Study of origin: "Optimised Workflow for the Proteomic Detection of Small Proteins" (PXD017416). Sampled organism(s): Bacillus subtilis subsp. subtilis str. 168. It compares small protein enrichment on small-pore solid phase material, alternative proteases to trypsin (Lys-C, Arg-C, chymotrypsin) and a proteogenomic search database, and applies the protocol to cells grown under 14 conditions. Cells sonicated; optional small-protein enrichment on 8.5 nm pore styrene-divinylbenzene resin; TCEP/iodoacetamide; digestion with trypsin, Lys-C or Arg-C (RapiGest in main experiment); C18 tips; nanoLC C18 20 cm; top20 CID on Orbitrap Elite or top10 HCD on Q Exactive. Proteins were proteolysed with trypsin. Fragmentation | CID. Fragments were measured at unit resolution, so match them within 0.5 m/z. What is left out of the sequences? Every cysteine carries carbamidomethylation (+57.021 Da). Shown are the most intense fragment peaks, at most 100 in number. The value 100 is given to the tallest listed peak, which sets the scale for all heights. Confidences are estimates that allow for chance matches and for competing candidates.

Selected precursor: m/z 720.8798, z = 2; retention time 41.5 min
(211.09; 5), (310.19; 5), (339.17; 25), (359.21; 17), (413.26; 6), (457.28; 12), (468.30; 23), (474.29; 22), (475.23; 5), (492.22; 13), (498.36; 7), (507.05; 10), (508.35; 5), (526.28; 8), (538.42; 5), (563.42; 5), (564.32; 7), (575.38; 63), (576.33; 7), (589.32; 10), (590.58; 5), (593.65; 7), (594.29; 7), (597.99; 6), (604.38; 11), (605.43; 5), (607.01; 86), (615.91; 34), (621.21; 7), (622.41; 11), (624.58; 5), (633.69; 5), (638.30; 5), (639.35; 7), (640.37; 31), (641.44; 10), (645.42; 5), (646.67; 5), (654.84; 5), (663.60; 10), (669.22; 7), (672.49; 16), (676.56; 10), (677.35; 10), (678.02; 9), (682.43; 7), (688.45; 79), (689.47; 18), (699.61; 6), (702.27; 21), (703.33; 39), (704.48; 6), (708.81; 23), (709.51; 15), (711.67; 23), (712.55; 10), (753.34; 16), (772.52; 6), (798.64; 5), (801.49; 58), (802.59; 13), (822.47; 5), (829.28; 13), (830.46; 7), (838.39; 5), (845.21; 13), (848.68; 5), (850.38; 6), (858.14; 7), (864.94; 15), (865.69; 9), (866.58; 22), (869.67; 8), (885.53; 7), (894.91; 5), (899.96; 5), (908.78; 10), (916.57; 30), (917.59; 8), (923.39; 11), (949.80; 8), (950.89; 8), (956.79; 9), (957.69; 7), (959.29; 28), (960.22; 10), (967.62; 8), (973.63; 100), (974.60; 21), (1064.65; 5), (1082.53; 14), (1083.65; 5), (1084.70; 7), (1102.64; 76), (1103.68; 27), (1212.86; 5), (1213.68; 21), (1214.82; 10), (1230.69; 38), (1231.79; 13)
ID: PLQEGDIITDAIR (prob. 0.90)
Modifications: none | Molecular formula: C62H105N17O22 | Calculated mass: 1439.7620 Da | Cleavages seen: 10 of 12 | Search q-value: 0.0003 | Protein match: Putative sensory transducer protein YfmS (yfmS, O06477) | Residues: 61-73 | Measured neutral mass: 1439.745 Da
Matched peaks: 359.21 -> y3, 474.29 -> y4, 575.38 -> y5, 688.45 -> y6, 801.49 -> y7, 916.57 -> y8, 973.63 -> y9, 1102.64 -> y10, 1230.69 -> y11, 615.91 -> y11(2+), 672.49 -> y12(2+), 211.09 -> b2, 339.17 -> b3, 468.30 -> b4, 640.37 -> b6, 753.34 -> b7, 866.58 -> b8, 967.62 -> b9, 1082.53 -> b10, 457.28 -> y4-NH3, 1084.70 -> y10-H2O, 1213.68 -> y11-NH3, 607.01 -> y11-H2O(2+), 508.35 -> b5-NH3, 622.41 -> b6-H2O, 1064.65 -> b10-H2O, 475.23 -> y4 M+1, 576.33 -> y5 M+1, 641.44 -> b6 M+1, 689.47 -> y6 M+1, 802.59 -> y7 M+1, 917.59 -> y8 M+1, 974.60 -> y9 M+1, 1083.65 -> b10 M+1, 1103.68 -> y10 M+1, 1214.82 -> y11-NH3 M+1, 1231.79 -> y11 M+1